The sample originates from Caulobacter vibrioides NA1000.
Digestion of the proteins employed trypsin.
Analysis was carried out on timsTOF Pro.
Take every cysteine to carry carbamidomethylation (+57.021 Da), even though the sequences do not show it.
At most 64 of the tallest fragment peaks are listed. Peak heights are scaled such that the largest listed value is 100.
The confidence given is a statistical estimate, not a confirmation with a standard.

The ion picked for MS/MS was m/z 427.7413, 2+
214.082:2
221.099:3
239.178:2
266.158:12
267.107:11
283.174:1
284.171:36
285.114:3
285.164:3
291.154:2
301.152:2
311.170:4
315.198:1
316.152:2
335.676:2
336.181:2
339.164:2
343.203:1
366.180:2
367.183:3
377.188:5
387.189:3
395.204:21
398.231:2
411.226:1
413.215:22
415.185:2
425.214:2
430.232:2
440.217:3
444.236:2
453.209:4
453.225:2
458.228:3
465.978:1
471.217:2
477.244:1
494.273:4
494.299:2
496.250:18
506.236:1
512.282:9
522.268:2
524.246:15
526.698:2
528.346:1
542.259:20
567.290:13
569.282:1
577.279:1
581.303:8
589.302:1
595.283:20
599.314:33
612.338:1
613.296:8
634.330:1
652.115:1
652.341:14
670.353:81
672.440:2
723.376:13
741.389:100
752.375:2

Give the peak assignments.
m/z 267.107: int. EH
m/z 284.171: y(2)
m/z 291.154: y(5)-H2O++
m/z 316.152: int. SVE
m/z 335.676: y(6)++
m/z 366.180: int. VEH
m/z 387.189: int. ASVE
m/z 395.204: y(3)-H2O
m/z 413.215: y(3)
m/z 453.209: int. SVEH
m/z 494.273: y(4)-H2O
m/z 512.282: y(4)
m/z 581.303: y(5)-H2O
m/z 599.314: y(5)
m/z 652.341: y(6)-H2O
m/z 670.353: y(6)
m/z 723.376: y(7)-H2O
m/z 741.389: y(7)

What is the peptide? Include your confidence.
{"IAASVEHK": "secure, 99%"}

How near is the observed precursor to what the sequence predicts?
Compared with the calculated m/z (427.7402), the error amounts to +2.7 ppm.

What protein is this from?
Localization factor PodJL (podJ, B8GXA0), residues 360 to 367.

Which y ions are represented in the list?
y2, y3, y4, y5, y6 and y7.

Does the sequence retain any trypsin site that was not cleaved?
Zero.